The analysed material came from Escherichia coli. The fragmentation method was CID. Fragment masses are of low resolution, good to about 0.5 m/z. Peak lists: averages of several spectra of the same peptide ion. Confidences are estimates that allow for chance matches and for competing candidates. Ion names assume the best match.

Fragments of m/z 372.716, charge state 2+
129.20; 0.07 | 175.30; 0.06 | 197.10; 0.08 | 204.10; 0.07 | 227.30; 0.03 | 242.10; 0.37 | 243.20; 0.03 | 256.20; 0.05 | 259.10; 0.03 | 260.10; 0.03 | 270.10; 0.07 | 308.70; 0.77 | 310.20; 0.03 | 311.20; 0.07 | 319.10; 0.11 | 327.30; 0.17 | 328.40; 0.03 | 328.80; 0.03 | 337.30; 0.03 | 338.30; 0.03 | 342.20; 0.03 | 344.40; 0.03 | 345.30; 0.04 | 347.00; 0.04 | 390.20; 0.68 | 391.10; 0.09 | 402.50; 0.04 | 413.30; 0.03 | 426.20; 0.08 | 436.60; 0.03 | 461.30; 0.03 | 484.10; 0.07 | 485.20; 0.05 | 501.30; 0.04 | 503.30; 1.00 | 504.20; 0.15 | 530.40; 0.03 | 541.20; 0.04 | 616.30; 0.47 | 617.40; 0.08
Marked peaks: [(204.10, "y2"), (319.10, "y3"), (390.20, "y4"), (503.30, "y5"), (616.30, "y6"), (308.70, "y6^2"), (242.10, "b3"), (426.20, "b5"), (541.20, "b6"), (391.10, "y4 M+1"), (504.20, "y5 M+1"), (617.40, "y6 M+1")]
Putative IDs:
- GAILADGK (99%)
Molecular formula: C32H57N9O11
Share of listed intensity explained: 75%
Backbone bonds with an ion: 5 of 7
From protein: Glutamate synthase [NADPH] large chain (gltB, P09831)
Organism: Escherichia coli
Order not fixed by the main ion series: G1-A2, G7-K8